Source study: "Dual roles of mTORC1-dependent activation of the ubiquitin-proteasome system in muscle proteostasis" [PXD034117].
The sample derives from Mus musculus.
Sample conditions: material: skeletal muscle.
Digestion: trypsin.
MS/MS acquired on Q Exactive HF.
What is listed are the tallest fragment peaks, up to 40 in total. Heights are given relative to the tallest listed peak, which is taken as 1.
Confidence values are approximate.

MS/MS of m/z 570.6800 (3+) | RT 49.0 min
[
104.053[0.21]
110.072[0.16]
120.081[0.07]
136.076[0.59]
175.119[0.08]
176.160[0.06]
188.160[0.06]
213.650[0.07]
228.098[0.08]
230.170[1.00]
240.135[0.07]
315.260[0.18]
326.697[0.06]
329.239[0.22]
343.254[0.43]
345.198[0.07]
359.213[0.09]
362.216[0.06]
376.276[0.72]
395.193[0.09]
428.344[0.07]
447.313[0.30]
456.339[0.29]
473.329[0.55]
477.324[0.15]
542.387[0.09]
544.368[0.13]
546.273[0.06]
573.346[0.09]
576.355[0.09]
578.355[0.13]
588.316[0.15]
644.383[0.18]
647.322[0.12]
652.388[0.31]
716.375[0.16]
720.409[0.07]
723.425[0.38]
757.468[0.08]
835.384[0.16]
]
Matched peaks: 376.276: y1, 473.329: y2, 544.368: y3, 329.239: b1, 652.388: b4, 723.425: b5, 395.193: internal PPEA, 230.170: cleaved tag
Best candidate: [TMT6plex]-VPPEAVSASVAPK[TMT6plex]
Confidence in the match: 0.99
Chemical formula: C72[13C]8H134N16[15N]2O22
Monoisotopic mass: 1709.0129 Da
Precursor mass error: +3.1 ppm
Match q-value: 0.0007
Source protein: Nascent polypeptide-associated complex subunit alpha, muscle-specific form (Naca, P70670)
Location: 1890-1902